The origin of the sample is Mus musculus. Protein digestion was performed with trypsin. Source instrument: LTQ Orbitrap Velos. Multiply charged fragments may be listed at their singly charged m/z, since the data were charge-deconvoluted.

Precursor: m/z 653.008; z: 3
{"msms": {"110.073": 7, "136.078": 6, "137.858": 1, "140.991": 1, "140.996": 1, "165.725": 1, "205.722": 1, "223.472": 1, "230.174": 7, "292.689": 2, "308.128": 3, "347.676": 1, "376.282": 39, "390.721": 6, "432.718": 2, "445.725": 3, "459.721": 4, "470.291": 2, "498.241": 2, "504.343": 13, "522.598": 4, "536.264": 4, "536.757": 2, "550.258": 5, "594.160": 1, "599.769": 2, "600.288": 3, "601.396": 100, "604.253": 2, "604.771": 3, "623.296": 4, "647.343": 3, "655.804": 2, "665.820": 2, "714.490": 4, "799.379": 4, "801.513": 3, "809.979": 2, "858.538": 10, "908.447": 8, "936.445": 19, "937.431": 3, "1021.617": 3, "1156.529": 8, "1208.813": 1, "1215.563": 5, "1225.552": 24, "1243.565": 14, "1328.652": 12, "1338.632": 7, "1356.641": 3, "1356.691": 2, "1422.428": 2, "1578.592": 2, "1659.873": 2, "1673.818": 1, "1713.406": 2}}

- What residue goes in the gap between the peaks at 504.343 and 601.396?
  Here the gap is 97.053, a match for proline (P) with its residue mass of 97.053.

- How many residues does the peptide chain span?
  15 residues long.

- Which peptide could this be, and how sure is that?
    DSHTRTTHYGSLPQK[TMT6plex] | near certain

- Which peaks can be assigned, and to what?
  110.07 -> imm(H), 136.08 -> imm(Y), 230.17 -> cleaved tag, 292.69 -> y3-NH3(2+), 308.13 -> YGS internal, 376.28 -> y1, 459.72 -> b8-H2O(2+), 504.34 -> y2, 550.26 -> b9(2+), 601.40 -> y3, 647.34 -> p-NH3(3+), 799.38 -> b7, 801.51 -> y5, 858.54 -> y6, 908.45 -> a8, 936.45 -> b8, 1156.53 -> b10, 1215.56 -> a11, 1225.55 -> b11-H2O, 1243.57 -> b11, 1328.65 -> a12, 1338.63 -> b12-H2O, 1356.64 -> b12

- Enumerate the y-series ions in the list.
  y1, y2, y3, y5 and y6.

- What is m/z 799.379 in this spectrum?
  m/z 799.379 is assigned as b7, that is, the first 7 residues (DSHTRTT), charge 1+.